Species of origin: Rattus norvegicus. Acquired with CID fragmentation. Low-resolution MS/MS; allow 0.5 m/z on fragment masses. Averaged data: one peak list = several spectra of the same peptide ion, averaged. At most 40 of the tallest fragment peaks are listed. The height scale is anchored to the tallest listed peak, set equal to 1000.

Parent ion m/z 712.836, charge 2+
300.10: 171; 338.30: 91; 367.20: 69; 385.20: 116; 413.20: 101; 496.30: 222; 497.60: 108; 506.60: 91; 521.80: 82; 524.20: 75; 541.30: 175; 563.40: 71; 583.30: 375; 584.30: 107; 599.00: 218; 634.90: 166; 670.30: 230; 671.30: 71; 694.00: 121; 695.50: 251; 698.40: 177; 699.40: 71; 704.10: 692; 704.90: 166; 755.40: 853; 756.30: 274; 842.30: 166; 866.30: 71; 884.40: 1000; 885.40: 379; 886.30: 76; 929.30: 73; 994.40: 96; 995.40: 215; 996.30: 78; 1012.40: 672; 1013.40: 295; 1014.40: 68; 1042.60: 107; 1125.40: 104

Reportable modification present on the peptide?
The answer is no.

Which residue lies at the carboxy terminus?
R (arginine).

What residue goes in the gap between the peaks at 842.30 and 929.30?
Gap of 87.00 observed, consistent with residue mass 87.03 for serine (S).

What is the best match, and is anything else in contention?
* LDALQEGDSGTYR, probability 99%

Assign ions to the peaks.
300.10	b3
338.30	y2
385.20	a4
413.20	b4
496.30	y4
524.20	b5-NH3
541.30	b5
563.40	y10 2+
583.30	y5
584.30	y5 13C
599.00	y11 2+
670.30	b6
671.30	b6 13C
698.40	y6
704.10	parent-H2O 2+
755.40	y7
756.30	y7 13C
842.30	b8
866.30	y8-H2O
884.40	y8
885.40	y8 13C
929.30	b9
994.40	y9-H2O
995.40	y9-NH3
996.30	y9-NH3 13C
1012.40	y9
1013.40	y9 13C
1125.40	y10

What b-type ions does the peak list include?
b3, b4, b5, b6, b8 and b9.

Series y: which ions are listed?
y2, y4, y5, y6, y7, y8, y9, y10 and y11.

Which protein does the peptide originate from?
Endothelial cell-selective adhesion molecule (Esam, Q6AYD4), residues 116 to 128.